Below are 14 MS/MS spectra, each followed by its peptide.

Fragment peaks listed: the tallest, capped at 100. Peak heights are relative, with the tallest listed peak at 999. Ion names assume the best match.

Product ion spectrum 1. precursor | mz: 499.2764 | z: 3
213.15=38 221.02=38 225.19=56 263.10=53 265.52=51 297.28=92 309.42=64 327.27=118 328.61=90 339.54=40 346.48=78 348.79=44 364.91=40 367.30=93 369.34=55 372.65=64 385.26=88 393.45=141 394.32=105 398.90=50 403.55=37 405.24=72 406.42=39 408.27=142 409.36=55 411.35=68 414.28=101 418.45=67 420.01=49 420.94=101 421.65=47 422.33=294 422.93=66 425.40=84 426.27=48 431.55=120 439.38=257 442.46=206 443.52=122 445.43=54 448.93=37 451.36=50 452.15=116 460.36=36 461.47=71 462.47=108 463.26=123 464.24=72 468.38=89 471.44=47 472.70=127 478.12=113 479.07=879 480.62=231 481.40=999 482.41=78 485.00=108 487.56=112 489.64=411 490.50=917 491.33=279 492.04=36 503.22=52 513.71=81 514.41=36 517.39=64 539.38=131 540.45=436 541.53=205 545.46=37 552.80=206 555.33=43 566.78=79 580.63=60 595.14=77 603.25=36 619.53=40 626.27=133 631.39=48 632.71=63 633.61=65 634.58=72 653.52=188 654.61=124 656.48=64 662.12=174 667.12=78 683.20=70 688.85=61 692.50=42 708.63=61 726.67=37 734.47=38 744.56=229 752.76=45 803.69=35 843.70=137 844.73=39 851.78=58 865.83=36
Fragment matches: 393.45 [y3 +FAR], 540.45 [y4 +F], 653.52 [y5 +L], 631.39 [b6], 744.56 [b7 +L], 843.70 [b8 +V], 422.33 [b8^2+], 479.07 [b9^2+ +L], 552.80 [b10^2+ +F], 626.27 [b11^2+ +F], 541.53 [y4 M+1], 844.73 [b8 M+1]
What it could be: {"TESLAELVLFFAR": 0.90}

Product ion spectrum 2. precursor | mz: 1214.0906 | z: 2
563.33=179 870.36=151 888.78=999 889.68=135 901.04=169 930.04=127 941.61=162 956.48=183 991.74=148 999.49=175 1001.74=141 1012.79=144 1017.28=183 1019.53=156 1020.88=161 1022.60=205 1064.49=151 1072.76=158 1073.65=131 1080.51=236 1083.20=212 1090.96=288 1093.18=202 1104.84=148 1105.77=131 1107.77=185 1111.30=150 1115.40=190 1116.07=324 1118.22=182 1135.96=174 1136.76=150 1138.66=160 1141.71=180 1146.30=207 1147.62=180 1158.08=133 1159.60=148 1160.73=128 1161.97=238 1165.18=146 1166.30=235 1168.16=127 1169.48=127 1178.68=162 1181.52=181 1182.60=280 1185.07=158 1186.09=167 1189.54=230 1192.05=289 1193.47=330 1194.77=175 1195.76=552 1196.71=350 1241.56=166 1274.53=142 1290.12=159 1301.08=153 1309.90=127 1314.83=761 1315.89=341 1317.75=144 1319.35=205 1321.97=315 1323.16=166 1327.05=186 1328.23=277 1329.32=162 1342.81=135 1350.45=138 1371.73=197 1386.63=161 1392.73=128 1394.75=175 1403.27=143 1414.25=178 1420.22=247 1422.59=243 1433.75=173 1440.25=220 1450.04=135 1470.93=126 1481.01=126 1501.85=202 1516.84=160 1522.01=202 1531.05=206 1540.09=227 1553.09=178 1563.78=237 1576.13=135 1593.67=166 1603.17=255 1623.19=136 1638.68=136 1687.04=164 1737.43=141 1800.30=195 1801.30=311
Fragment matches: 563.33 [y5], 888.78 [y8 +PVE], 1072.76 [y10 +AL], 956.48 [y17^2+], 1093.18 [y20^2+ +GDT], 1022.60 [b9], 889.68 [y8 M+1], 1073.65 [y10 M+1]
What it could be: {"IEGDTFIVM(ox)DAFALPVEGTETR": 0.90}

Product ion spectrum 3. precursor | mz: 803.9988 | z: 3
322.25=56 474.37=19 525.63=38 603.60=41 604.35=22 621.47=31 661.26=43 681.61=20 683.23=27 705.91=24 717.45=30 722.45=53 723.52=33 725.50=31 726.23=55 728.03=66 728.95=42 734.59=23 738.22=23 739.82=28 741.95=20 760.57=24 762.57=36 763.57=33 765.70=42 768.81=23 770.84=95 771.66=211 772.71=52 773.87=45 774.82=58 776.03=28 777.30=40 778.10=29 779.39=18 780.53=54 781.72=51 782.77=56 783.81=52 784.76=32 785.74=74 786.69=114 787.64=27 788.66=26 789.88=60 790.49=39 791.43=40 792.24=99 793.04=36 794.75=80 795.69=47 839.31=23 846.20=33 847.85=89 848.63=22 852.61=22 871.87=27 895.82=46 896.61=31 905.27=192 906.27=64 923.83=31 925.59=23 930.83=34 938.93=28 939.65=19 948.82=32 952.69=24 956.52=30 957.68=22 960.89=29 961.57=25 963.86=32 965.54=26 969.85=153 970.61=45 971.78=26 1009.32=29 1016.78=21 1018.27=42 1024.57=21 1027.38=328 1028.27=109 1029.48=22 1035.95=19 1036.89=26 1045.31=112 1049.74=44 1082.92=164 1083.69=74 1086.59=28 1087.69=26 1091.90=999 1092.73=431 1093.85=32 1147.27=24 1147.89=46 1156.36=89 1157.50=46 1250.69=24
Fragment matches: 322.25 [y2 +FR], 722.45 [y6], 847.85 [y14^2+], 905.27 [y15^2+ +D], 969.85 [y16^2+ +E], 1027.38 [y17^2+ +D], 1091.90 [y18^2+ +E], 1156.36 [y19^2+ +E], 1045.31 [b18^2+], 1082.92 [y18-NH3^2+ or y18-H2O^2+], 723.52 [y6 M+1]
What it could be: {"VEEDEDDEEDRPTETSPDFR": 0.99}

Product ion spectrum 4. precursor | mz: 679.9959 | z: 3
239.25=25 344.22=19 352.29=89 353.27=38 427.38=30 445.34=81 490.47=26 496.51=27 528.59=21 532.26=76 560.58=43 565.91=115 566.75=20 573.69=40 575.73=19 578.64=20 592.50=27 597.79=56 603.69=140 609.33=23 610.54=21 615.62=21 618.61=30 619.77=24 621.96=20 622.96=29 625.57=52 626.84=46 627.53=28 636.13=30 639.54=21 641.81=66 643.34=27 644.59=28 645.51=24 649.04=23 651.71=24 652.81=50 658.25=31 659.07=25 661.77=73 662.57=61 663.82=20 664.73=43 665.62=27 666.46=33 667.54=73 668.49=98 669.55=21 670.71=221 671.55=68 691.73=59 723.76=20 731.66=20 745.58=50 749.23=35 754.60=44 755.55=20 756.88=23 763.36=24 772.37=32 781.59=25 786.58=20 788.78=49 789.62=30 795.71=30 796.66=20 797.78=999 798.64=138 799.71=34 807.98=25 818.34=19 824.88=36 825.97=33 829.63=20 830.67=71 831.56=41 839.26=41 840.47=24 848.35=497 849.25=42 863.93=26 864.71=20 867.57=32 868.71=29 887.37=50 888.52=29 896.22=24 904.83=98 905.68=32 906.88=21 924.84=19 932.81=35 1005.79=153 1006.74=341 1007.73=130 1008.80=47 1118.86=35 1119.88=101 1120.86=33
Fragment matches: 867.57 [y7], 797.78 [y13^2+], 848.35 [y14^2+ +T], 565.91 [y14^3+], 904.83 [y15^2+ +I], 603.69 [y15^3+], 344.22 [b3 +DDI], 445.34 [b4 +T]
What it could be: {"DDITPDEKQELEEALHR": 0.99}

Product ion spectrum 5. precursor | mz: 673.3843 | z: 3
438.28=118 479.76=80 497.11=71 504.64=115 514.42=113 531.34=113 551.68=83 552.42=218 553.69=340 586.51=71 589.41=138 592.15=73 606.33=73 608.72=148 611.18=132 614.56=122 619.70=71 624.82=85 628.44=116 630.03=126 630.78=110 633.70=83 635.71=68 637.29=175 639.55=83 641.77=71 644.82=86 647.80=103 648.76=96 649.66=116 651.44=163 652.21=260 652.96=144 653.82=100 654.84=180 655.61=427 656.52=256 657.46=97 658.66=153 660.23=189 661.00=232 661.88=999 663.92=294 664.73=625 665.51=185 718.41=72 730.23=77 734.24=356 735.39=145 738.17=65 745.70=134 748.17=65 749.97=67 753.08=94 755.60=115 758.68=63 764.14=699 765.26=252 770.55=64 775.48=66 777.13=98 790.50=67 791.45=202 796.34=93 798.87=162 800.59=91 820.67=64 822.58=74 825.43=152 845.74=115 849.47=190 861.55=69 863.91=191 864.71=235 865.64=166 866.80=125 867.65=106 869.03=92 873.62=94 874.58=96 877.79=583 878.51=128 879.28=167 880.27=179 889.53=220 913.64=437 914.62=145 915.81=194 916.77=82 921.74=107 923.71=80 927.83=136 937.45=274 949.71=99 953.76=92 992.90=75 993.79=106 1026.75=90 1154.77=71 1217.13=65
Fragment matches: 438.28 [y4], 552.42 [y5 +N], 651.44 [y6 +V], 913.64 [y8 +DM(ox)], 1026.75 [y9 +L], 1154.77 [y11 +GA], 551.68 [b5], 664.73 [b6 +L], 921.74 [b9 +SLG], 992.90 [b10 +A], 497.11 [b10^2+], 553.69 [b11^2+ +L], 611.18 [b12^2+ +D], 734.24 [b14^2+ +M(ox)V], 791.45 [b15^2+ +N], 864.71 [b8 or b16^2+], 914.62 [y8 M+1]
What it could be: {"KIPLVLSLGALDM(ox)VNFGSK": 0.99}

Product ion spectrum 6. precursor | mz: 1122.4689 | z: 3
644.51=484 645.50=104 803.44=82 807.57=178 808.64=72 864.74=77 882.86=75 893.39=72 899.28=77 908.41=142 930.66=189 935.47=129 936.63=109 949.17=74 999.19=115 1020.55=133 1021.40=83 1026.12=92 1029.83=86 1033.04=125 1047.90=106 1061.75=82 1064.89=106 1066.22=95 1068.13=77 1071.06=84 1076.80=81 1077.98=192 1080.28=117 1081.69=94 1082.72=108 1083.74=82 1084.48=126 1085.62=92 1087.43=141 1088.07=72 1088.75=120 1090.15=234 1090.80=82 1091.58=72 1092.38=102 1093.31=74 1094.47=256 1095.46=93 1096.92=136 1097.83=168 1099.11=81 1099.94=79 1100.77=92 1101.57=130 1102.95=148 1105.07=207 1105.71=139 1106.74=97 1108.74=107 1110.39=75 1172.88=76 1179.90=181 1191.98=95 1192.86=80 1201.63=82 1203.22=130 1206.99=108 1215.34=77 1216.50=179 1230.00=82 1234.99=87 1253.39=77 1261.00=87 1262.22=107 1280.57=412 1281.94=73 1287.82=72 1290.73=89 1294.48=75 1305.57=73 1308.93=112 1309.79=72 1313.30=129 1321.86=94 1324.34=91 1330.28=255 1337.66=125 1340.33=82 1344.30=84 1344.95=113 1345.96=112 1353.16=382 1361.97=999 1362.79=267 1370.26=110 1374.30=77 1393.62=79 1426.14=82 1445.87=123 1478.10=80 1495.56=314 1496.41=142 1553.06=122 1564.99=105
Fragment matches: 644.51 [y6], 807.57 [y7 +Y], 935.47 [y8 +Q], 1088.07 [y18^2+], 1294.48 [y22^2+], 864.74 [b16^2+], 1029.83 [b19^2+ +GSW], 1361.97 [b24^2+], 1445.87 [b26^2+ +PA], 1495.56 [b27^2+ +V], 1553.06 [b28^2+ +D], 1290.73 [y11-H2O], 645.50 [y6 M+1], 808.64 [y7 M+1]
What it could be: {"AAAHDLAEEGPEEEDYGSWEDEQYPAVDDK": 0.99}

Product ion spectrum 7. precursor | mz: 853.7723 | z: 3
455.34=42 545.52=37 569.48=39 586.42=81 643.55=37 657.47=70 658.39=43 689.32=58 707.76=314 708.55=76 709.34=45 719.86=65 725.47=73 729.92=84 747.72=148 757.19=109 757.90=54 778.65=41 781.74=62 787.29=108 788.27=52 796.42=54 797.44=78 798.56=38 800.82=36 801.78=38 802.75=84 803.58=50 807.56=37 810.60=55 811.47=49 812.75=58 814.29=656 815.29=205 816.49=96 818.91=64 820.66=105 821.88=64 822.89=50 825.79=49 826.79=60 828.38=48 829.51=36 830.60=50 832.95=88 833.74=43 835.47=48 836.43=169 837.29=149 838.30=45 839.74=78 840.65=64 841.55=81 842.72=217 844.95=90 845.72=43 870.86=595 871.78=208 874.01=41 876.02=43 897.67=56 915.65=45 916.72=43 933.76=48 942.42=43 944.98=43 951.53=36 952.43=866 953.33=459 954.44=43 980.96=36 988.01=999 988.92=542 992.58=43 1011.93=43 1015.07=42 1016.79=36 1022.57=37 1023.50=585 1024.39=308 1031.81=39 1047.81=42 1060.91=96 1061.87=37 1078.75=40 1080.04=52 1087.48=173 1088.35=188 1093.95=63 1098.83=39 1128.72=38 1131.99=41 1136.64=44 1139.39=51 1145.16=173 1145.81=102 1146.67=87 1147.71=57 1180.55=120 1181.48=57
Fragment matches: 1088.35 [y9], 707.76 [y12^2+ +PVE], 757.19 [y13^2+ +V], 814.29 [y14^2+ +N], 870.86 [y15^2+ +I], 952.43 [y16^2+ +Y], 988.01 [y17^2+ +A], 1023.50 [y18^2+ +A], 1087.48 [y19^2+ +Q], 1180.55 [y21^2+ +AD], 787.29 [y21^3+], 586.42 [b6]
What it could be: {"LSADQAAYINVPVEGPYKPAHYR": 0.99}

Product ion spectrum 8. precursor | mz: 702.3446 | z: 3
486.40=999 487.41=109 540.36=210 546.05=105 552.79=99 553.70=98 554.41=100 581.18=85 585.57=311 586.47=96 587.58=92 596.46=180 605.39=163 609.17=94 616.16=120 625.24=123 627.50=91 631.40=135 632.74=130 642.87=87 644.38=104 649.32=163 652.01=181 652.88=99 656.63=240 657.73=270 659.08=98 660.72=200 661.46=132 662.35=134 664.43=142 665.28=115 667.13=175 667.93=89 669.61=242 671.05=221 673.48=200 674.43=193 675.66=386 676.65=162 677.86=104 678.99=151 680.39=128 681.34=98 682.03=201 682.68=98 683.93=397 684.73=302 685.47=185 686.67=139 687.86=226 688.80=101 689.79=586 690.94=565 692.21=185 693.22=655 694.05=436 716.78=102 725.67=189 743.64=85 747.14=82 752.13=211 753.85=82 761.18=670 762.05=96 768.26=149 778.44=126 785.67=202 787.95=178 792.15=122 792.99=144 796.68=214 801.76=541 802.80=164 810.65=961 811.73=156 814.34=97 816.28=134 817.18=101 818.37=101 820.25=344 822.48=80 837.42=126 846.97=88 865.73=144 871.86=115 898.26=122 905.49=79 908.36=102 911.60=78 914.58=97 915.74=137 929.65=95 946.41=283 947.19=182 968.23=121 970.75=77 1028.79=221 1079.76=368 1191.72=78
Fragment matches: 486.40 [y4], 585.57 [y5 +V], 656.63 [y6 +A], 785.67 [y7 +E], 914.58 [y8 +E], 675.66 [y12^2+], 796.68 [y14^2+ +LE], 627.50 [b5], 1191.72 [b10], 596.46 [b10^2+], 725.67 [b12^2+ +EE], 761.18 [b13^2+ +A], 810.65 [b14^2+ +V], 915.74 [b16^2+ +PL], 801.76 [b14-H2O^2+], 487.41 [y4 M+1], 586.47 [y5 M+1]
What it could be: {"LRDELENM(ox)SSEEAVPLTR": 0.99}

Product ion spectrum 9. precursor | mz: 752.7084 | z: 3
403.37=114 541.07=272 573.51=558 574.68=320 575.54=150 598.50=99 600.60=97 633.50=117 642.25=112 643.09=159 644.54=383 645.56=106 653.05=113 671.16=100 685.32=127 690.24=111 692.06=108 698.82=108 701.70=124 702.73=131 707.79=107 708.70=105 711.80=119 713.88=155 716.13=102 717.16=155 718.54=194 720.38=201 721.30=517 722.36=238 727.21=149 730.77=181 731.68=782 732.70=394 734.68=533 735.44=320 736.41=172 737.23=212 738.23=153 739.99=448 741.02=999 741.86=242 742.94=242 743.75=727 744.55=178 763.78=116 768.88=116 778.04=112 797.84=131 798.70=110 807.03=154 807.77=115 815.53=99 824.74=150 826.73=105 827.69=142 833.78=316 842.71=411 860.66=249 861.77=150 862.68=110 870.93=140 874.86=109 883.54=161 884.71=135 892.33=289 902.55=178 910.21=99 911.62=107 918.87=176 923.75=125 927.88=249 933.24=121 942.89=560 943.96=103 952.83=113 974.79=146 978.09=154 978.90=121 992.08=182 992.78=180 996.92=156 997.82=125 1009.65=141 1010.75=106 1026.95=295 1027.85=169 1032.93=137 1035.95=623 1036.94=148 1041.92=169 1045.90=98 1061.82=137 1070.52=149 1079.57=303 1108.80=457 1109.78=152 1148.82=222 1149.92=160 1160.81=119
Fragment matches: 403.37 [y3 +EVR], 573.51 [y5 +GL], 644.54 [y6 +A], 731.68 [y7 +S], 860.66 [y8 +E], 1148.82 [y11 +SSN], 653.05 [y13^2+ +GV], 721.30 [y14^2+ +H], 778.04 [y15^2+ +L], 827.69 [y16^2+ +V], 892.33 [y17^2+ +E], 942.89 [y18^2+ +T], 1035.95 [y20^2+ +DA], 815.53 [b8], 1009.65 [b10 +HG], 1108.80 [b11 +V], 598.50 [b12^2+ +S], 642.25 [b13^2+ +S], 763.78 [b15^2+ +NE], 807.03 [b16^2+ +S], 842.71 [b17^2+ +A], 927.88 [b19^2+ +GL], 1041.92 [b21^2+ +EV], 833.78 [b17-H2O^2+], 645.56 [y6 M+1], 732.70 [y7 M+1], 861.77 [y8 M+1], 1010.75 [b10 M+1], 1109.78 [b11 M+1], 1149.92 [y11 M+1]
What it could be: {"VSDATEVLHGVSSNESAGLEVR": 0.99}

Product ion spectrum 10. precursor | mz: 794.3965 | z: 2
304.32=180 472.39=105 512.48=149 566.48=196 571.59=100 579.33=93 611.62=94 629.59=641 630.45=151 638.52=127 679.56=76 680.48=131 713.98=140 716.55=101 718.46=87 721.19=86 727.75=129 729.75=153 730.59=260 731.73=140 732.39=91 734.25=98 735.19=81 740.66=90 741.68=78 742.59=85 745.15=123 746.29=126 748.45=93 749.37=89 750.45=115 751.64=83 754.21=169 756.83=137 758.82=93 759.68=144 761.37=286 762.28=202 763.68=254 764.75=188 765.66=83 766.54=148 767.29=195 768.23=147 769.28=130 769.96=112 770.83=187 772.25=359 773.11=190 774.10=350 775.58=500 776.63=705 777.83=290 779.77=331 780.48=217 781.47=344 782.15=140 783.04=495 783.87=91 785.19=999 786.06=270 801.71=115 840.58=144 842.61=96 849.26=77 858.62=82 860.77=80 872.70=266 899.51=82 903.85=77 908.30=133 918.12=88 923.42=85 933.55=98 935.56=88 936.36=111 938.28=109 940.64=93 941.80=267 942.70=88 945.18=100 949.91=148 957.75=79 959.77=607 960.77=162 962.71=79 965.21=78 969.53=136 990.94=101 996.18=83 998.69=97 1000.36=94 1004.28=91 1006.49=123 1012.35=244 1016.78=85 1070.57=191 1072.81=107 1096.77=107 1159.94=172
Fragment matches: 730.59 [y7], 801.71 [y8 +A], 872.70 [y9 +A], 959.77 [y10 +S], 1072.81 [y11 +I], 1159.94 [y12 +S], 716.55 [b7], 858.62 [b9 +AA], 611.62 [b6-H2O or y6-H2O], 629.59 [y6 or b6], 785.19 [precursor-H2O^2+], 731.73 [y7 M+1], 960.77 [y10 M+1]
What it could be: {"VDDVSISAATPANAEK": 0.98}

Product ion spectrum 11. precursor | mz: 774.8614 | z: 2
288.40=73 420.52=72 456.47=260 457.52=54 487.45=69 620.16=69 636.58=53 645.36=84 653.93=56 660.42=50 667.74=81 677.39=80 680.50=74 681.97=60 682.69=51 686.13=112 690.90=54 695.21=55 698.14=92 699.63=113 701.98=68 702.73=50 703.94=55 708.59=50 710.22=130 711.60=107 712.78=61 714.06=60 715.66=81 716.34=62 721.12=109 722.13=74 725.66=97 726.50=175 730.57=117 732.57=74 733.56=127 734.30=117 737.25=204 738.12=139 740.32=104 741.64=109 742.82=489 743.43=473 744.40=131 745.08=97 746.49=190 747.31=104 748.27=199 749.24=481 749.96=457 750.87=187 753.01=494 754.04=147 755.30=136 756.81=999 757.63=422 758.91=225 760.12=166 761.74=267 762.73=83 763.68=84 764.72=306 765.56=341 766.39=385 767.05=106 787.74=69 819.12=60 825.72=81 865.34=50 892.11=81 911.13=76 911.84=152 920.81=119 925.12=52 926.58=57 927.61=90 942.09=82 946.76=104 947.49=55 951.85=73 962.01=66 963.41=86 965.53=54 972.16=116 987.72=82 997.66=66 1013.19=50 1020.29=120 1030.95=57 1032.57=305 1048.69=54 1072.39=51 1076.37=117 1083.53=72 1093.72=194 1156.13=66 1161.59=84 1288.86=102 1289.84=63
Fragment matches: 288.40 [y2 +LR], 456.47 [y4 +PA], 699.63 [y7 +DGA], 1032.57 [y10 +ADM(ox)], 1288.86 [y12 +QQ], 965.53 [b8], 1093.72 [b10 +GA], 947.49 [b8-H2O], 765.56 [precursor-H2O^2+], 457.52 [y4 M+1], 1289.84 [y12 M+1]
What it could be: {"IM(ox)QQADM(ox)DGAPALR": 0.90}

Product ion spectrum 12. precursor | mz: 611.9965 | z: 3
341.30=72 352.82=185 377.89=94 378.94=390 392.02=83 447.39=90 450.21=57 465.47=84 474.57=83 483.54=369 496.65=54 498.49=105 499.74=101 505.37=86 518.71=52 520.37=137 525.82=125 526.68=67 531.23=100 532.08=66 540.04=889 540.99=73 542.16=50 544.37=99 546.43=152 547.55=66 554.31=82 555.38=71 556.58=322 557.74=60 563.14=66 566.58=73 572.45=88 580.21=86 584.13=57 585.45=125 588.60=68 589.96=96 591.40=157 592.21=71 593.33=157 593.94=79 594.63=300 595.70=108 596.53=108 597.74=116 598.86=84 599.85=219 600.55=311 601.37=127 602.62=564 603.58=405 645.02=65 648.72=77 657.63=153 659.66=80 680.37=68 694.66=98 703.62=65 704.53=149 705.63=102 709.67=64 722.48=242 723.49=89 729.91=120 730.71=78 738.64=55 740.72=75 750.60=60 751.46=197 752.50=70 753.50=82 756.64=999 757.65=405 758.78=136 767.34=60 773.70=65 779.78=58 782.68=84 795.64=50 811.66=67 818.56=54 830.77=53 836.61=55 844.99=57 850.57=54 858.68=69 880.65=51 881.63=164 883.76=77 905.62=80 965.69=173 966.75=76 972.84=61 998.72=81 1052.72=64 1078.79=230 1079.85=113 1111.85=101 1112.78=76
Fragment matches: 447.39 [y4], 546.43 [y5 +V], 659.66 [y6 +L], 756.64 [y7 +P], 378.94 [y7^2+], 965.69 [b10], 483.54 [b10^2+], 1078.79 [b11 +I], 540.04 [b11^2+], 588.60 [b12^2+ +P], 645.02 [b13^2+ +L], 694.66 [b14^2+ +V], 773.70 [b16^2+ +AS], 830.77 [b17^2+ +N], 547.55 [y5 M+1], 757.65 [y7 M+1], 966.75 [b10 M+1], 1079.85 [b11 M+1]
What it could be: {"VMQGHAGANVIPLVASNR": 0.99}

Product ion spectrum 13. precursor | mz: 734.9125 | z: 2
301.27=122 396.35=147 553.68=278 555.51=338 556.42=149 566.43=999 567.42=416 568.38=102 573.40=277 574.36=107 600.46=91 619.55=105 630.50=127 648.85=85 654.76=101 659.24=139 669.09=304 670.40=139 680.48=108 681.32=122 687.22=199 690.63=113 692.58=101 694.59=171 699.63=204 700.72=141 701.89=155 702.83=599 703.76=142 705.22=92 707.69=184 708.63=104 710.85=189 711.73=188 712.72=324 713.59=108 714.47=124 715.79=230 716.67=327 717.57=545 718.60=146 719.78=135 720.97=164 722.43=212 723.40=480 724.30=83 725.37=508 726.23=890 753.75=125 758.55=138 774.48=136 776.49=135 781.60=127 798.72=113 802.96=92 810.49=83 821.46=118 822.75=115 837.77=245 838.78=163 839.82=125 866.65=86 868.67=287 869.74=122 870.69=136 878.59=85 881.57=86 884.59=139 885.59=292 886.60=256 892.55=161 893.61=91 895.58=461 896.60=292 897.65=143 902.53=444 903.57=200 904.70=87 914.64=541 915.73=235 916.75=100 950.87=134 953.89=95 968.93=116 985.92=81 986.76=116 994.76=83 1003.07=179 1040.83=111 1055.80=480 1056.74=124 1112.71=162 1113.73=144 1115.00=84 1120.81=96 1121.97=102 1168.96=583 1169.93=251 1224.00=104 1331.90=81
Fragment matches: 555.51 [y5], 654.76 [y6 +V], 968.93 [y9 +EQG], 1055.80 [y10 +S], 1168.96 [y11 +I], 1331.90 [y12 +Y], 301.27 [b2 +HY], 630.50 [b5 +ISE], 758.55 [b6 +Q], 914.64 [b8 +GV], 396.35 [b3-H2O], 726.23 [precursor-H2O^2+], 556.42 [y5 M+1], 915.73 [b8 M+1], 1056.74 [y10 M+1], 1169.93 [y11 M+1]
What it could be: {"HYISEQGVPIVVK": 0.99}

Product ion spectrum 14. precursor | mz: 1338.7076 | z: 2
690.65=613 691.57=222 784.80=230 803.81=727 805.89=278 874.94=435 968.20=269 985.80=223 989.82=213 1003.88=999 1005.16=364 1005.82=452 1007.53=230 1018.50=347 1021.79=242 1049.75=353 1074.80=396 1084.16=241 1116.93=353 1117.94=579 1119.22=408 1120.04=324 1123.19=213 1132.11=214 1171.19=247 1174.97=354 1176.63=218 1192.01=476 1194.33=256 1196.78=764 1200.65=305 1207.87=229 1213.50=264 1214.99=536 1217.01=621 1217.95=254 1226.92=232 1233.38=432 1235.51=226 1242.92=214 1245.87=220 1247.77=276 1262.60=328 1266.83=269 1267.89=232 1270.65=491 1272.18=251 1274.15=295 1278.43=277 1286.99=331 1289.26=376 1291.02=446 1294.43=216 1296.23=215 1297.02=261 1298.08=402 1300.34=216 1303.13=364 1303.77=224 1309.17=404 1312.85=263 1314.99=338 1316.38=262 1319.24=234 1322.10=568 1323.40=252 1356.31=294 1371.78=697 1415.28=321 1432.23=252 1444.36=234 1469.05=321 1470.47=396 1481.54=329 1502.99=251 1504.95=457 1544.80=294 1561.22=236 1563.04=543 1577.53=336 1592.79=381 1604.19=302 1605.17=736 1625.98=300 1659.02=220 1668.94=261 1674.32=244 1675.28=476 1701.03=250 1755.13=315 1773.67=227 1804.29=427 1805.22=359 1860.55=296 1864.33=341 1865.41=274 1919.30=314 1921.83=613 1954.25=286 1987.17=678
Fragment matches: 690.65 [y7], 803.81 [y8 +L], 874.94 [y9 +A], 1003.88 [y10 +E], 1116.93 [y11 +I], 1286.99 [y13 +AV], 1415.28 [y14 +Q], 1864.33 [y18], 1074.80 [b10], 1561.22 [b15], 1674.32 [b16 +I], 1987.17 [b19 +EAL], 985.80 [y10-H2O], 1245.87 [b12-NH3], 691.57 [y7 M+1], 1865.41 [y18 M+1]
What it could be: {"GIELIASENFTSQAVIEALGSALTNK": 0.90}

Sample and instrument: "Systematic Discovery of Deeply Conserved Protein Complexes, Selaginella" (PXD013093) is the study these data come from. In terms of species, the sample is from Selaginella moellendorffii. Peptides were generated by digestion with trypsin. Data were collected on Orbitrap Fusion Lumos. Fragment masses are of low resolution, good to about 0.5 m/z.